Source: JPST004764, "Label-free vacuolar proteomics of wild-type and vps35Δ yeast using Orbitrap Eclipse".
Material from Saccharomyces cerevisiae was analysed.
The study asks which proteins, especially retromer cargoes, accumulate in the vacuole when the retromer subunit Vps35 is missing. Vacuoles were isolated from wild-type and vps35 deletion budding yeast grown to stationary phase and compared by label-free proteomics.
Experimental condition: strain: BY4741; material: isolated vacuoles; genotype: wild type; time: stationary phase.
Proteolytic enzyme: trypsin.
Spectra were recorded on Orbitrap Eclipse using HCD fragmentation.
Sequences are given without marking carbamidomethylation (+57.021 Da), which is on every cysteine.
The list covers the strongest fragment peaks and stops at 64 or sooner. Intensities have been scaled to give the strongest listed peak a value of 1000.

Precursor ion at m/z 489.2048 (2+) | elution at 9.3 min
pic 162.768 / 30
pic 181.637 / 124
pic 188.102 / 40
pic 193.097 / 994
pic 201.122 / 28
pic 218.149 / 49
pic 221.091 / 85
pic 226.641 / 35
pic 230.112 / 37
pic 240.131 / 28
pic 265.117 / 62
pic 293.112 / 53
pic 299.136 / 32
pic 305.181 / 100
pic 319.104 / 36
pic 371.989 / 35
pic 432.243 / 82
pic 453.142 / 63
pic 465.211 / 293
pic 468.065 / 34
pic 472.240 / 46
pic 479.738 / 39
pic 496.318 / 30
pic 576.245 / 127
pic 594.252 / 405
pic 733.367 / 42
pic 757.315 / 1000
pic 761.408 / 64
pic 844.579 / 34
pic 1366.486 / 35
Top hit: GYYECSAK, secure
PTMs: only the fixed ones
Explained intensity: 81%
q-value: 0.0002
Protein match: GTP-binding protein RHO1 (RHO1, P06780)
Location: 160-167
Organism: Saccharomyces cerevisiae
Specificity: one end was not made by the enzyme
Fragment annotation:
a2	193.097
y2-NH3	201.122
y2	218.149
b2	221.091
internal YE-CO	265.117
internal YE	293.112
y3	305.181
internal CSA	319.104
internal YEC	453.142
y4	465.211
y5-H2O	576.245
y5	594.252
y6	757.315